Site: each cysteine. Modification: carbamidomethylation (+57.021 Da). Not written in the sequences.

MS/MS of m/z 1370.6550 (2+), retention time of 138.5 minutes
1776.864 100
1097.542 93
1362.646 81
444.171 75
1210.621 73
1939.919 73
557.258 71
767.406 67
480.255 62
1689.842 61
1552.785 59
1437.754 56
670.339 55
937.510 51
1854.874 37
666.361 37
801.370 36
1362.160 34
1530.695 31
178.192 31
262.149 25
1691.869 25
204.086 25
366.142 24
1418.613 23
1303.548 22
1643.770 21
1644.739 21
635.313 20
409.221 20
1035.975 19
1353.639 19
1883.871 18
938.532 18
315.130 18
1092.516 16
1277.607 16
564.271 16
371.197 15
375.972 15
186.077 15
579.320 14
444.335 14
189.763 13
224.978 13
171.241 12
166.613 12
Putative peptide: ADQELLMYSHDNIICGITSVAFSR
Confidence: firm
Elemental formula: C118H186N32O39S2
Theoretical neutral mass: 2739.2996 Da
Cleavages seen: 19 of 23
Protein: Guanine nucleotide-binding protein G(I)/G(S)/G(T) subunit beta-2 (GNB2, P62879)
Protein positions: 257-280
Protein's organism: Homo sapiens
Labelled peaks:
262.149 → y2
315.130 → b3
409.221 → y3
444.171 → b4
480.255 → y4
557.258 → b5
579.320 → y5
666.361 → y6
670.339 → b6
767.406 → y7
801.370 → b7
937.510 → y9
1035.975 → y18++
1092.516 → y19++
1097.542 → y10
1210.621 → y11
1277.607 → y22++
1303.548 → b11
1362.160 → parent-NH3++
1437.754 → y13
1530.695 → b13
1552.785 → y14
1643.770 → b14
1689.842 → y15
1776.864 → y16
1939.919 → y17

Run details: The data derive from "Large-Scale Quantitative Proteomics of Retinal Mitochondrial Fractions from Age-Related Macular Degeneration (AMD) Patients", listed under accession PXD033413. The sample material stems from Homo sapiens. The sample: material: retinal pigment epithelium, organelle-enriched fraction; clinical group: early AMD (Minnesota Grading System stage 2). Digestion of the proteins employed trypsin. Data acquired on Orbitrap Fusion Lumos.